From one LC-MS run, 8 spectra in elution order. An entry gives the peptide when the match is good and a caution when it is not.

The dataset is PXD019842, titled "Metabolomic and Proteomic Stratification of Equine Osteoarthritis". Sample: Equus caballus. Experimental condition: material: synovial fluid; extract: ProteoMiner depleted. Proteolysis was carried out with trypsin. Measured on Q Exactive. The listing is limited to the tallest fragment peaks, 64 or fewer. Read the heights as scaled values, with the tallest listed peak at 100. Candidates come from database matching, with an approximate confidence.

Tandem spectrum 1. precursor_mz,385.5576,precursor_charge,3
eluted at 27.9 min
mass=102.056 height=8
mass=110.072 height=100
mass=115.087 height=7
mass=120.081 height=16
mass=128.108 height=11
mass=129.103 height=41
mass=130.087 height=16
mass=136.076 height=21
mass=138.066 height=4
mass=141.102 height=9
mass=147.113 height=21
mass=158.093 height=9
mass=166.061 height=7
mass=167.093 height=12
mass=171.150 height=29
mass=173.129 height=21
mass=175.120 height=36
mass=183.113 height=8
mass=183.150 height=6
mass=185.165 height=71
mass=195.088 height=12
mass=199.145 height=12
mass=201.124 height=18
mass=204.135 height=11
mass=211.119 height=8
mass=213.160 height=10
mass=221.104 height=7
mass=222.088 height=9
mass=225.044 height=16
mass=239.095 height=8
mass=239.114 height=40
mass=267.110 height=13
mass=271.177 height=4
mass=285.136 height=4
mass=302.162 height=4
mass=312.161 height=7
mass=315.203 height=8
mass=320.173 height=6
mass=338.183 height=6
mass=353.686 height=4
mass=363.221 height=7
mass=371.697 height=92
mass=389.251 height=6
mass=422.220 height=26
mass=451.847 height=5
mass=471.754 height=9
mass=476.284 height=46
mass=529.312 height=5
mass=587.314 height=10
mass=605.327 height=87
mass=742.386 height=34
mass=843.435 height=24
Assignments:
110.07  H immonium
371.70  y6++
605.33  y5+
185.17  a2+
476.28  y4+
239.11  TH internal
175.12  y1+
742.39  y6+
171.15  VV-CO internal
422.22  y7++
843.44  y7+
173.13  VT-CO internal
201.12  VT internal
267.11  HE internal
199.15  VV internal
213.16  b2+
587.31  y5-H2O+
158.09  y1-NH3+
471.75  y8++
211.12  TH-CO internal
102.06  E immonium
183.11  VT-H2O internal
221.10  TH-H2O internal
389.25  y3+
338.18  VTH internal
320.17  VTH-H2O internal
271.18  y2-NH3+
ID: LVVTHESTIR
P(correct): 99%
Precursor error: +4.7 ppm; Peptide ends: one end was not made by the enzyme

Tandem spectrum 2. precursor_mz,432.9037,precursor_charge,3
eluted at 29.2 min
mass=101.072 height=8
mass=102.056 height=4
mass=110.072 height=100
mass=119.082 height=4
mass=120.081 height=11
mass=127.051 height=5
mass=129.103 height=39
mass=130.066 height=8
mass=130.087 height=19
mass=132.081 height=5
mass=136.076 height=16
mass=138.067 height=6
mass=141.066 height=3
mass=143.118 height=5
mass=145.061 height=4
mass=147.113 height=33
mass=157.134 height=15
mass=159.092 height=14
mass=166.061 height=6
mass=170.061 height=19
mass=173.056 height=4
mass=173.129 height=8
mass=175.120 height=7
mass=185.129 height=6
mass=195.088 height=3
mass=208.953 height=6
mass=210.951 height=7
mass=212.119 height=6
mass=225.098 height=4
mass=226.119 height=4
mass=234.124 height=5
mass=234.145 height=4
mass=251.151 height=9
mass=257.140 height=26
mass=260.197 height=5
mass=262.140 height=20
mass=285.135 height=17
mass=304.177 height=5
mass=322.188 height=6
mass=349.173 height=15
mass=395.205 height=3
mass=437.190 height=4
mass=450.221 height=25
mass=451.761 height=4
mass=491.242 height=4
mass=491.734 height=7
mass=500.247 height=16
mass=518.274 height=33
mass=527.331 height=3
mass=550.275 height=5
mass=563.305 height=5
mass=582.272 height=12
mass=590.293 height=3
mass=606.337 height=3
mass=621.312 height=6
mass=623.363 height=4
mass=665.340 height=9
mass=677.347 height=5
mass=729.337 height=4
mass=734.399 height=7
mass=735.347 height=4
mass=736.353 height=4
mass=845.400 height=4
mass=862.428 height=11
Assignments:
110.07  H immonium
129.10  y1-H2O+
147.11  y1+
450.22  y4+
262.14  y2+
130.09  y1-NH3+
500.25  y9++
157.13  a2+
349.17  y3+
862.43  y8+
251.15  LH internal
101.07  Q immonium
491.73  y9-NH3++
734.40  b7+
185.13  b2+
322.19  ALH internal
563.31  y5+
845.40  y8-NH3+
491.24  y9-H2O++
437.19  HGNQ internal
195.09  HG internal
395.21  y11+++
606.34  b6+
ID: IALHGNQITSDK
P(correct): 99%
Precursor error: +4.5 ppm; Peptide ends: one end was not made by the enzyme

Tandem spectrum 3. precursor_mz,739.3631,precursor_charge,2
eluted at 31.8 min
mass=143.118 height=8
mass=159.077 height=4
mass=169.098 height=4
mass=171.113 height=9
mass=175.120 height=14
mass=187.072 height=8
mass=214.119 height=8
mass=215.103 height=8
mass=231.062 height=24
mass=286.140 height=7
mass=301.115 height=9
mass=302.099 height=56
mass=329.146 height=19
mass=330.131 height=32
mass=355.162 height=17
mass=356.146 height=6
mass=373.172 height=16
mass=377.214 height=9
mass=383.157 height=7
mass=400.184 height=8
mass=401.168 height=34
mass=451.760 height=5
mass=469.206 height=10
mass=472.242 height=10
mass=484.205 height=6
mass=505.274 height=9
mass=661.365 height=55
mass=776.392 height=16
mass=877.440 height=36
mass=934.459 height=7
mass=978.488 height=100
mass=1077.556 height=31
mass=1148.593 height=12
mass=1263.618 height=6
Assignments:
978.49  y9+
302.10  N(deam)DA internal
661.37  y6+
877.44  y8+
401.17  b4+
330.13  b3+
1077.56  y10+
231.06  N(deam)D internal
776.39  y7+
373.17  a4+
175.12  y1+
1148.59  y11+
171.11  AV internal
377.21  y3+
505.27  y4+
143.12  AV-CO internal
187.07  DA internal
400.18  DGVQ internal
215.10  b2+
286.14  DAV internal
383.16  b4-H2O+
1263.62  y12+
159.08  DA-CO internal
ID: VN(deam)DAVTTDGVQTTR
P(correct): 98%
Precursor error: +4.1 ppm

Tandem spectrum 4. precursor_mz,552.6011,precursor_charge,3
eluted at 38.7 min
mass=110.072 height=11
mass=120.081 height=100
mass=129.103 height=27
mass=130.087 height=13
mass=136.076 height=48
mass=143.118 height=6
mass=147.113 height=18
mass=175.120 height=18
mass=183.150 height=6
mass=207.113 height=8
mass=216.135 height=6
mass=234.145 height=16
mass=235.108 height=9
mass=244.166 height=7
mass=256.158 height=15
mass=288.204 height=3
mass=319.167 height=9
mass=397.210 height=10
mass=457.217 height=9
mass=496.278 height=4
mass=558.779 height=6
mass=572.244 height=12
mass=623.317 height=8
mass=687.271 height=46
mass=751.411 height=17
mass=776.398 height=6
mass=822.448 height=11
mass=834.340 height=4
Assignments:
120.08  F immonium
687.27  b5+
129.10  y1-H2O+
147.11  y1+
751.41  y6+
130.09  y1-NH3+
572.24  b4+
822.45  y7+
457.22  b3+
235.11  SF internal
207.11  SF-CO internal
834.34  b6+
ID: (cam)-RENDDFASFRVDK
P(correct): 65%
Lower-ranked matches: RE(cam)NDDFASFRVDK, 5%
Localization is not certain.

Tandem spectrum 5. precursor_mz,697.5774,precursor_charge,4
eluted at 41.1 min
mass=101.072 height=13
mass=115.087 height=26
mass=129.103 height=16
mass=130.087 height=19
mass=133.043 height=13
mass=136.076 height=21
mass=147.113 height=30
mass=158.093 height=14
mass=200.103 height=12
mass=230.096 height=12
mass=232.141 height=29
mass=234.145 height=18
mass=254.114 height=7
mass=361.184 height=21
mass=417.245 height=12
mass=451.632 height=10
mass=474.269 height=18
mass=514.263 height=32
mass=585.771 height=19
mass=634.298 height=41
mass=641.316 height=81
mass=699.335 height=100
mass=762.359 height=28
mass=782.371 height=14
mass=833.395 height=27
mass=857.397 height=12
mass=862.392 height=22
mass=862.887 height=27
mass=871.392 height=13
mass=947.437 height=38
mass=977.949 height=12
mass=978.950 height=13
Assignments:
699.34  b11++
634.30  y5+
947.44  y8+
514.26  b4+
232.14  y2+
762.36  y6+
862.89  b14-NH3++
833.40  y7+
862.39  b14-H2O++
361.18  y3+
585.77  b9++
474.27  y4+
158.09  y1-NH3+
871.39  b14++
101.07  Q immonium
133.04  C(cam) immonium
200.10  AQ internal
977.95  b16++
ID: IERN(deam)C(cam)RNPELNPC(cam)SVNAQC(cam)IEGR
P(correct): 70%
Lower-ranked matches: IERNC(cam)RN(deam)PELNPC(cam)SVNAQC(cam)IEGR, 25%
Localization is not certain.

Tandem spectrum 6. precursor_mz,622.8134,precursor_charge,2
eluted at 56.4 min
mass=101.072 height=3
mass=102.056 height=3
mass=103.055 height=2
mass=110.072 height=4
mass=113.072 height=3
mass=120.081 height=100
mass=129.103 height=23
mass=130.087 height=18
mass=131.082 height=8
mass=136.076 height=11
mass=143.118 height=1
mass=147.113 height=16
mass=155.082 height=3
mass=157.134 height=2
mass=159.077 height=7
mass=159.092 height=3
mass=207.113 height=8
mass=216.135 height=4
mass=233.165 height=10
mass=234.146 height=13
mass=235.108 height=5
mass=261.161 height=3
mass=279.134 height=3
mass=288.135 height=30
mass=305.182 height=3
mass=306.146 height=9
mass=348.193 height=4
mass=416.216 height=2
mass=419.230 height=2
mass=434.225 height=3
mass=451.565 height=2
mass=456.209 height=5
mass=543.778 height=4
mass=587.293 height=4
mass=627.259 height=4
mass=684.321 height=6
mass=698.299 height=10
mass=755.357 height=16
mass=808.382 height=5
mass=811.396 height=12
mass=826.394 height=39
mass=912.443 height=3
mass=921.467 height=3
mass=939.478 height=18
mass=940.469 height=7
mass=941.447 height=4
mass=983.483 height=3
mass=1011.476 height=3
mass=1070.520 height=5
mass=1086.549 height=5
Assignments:
120.08  F immonium
826.39  y8+
288.14  b3-H2O+
129.10  y1-H2O+
939.48  y9+
130.09  y1-NH3+
147.11  y1+
755.36  y7+
234.15  y2+
811.40  b8+
233.17  FL-CO internal
306.15  b3+
207.11  SF-CO internal
131.08  a2+
159.08  b2+
684.32  y6+
1086.55  y10+
808.38  y8-H2O+
235.11  SF internal
543.78  y10++
587.29  y11++
216.14  y2-H2O+
348.19  SFL internal
102.06  E immonium
921.47  y9-H2O+
305.18  y3+
434.23  y4+
983.48  a10+
1011.48  b10+
261.16  FL internal
419.23  b4+
416.22  y4-H2O+
ID: ASFLAAIDEASK + a sodium ion in place of a proton (+21.982 Da) (site open)
P(correct): 90%

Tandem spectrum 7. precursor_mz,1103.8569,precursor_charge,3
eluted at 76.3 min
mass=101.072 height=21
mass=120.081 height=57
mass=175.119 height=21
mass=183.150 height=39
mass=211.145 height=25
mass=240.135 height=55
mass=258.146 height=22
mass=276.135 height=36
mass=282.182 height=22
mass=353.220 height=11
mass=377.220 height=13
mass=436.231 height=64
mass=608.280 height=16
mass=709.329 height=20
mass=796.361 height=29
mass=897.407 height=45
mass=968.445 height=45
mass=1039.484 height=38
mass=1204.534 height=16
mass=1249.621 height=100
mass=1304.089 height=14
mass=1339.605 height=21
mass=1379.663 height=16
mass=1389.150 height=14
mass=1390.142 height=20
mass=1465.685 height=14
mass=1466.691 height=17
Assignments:
1249.62  y12+
436.23  y3+
120.08  F immonium
240.14  b3-H2O+
897.41  y8+
968.45  y9+
183.15  PL-CO internal
1039.48  y10+
276.14  y4++
796.36  y7+
211.15  PL internal
258.15  b3+
282.18  PLA internal
175.12  y1+
1339.61  y24++
101.07  Q immonium
709.33  y6+
1466.69  y14+ 13C
608.28  y5+
1465.69  y14+
1389.15  y25++
1304.09  y23++
353.22  PLAA internal
ID: GSLFQVASLQDC(cam)FLQQSEPLAATSTGDFNR with a sodium ion in place of a proton (+21.982 Da) (unlocalised)
P(correct): 90%

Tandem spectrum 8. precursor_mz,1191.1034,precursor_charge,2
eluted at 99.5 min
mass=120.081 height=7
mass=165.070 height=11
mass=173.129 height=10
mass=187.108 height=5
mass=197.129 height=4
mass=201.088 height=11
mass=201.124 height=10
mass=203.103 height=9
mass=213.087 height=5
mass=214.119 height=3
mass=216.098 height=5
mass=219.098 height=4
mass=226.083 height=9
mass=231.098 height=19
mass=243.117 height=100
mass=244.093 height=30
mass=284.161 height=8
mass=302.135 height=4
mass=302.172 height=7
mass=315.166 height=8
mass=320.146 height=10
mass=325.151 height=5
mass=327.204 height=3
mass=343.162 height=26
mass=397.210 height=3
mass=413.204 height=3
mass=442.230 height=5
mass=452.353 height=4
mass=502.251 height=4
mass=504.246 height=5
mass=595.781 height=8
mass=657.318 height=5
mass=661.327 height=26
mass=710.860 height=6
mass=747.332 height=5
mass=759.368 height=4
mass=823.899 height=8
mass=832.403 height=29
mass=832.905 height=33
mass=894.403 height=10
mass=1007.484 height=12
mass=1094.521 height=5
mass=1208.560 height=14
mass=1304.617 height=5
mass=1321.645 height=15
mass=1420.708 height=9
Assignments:
343.16  VNE internal
1321.65  b12+
1208.56  b11+
1007.48  b9+
201.09  y2-H2O+
320.15  y3+
894.40  b8+
1420.71  b13+
284.16  SLT-H2O internal
315.17  ISN internal
120.08  F immonium
302.17  SLT internal
325.15  VNE-H2O internal
1094.52  b10+
442.23  VNEV internal
1304.62  b12-NH3+
219.10  y2+
502.25  y5-H2O+
302.14  y3-H2O+
327.20  NLV internal
ID: FPSGTFEQISNLVNEVVSLTEA
P(correct): 90%
Precursor error: +5.2 ppm; Peptide ends: one end was not made by the enzyme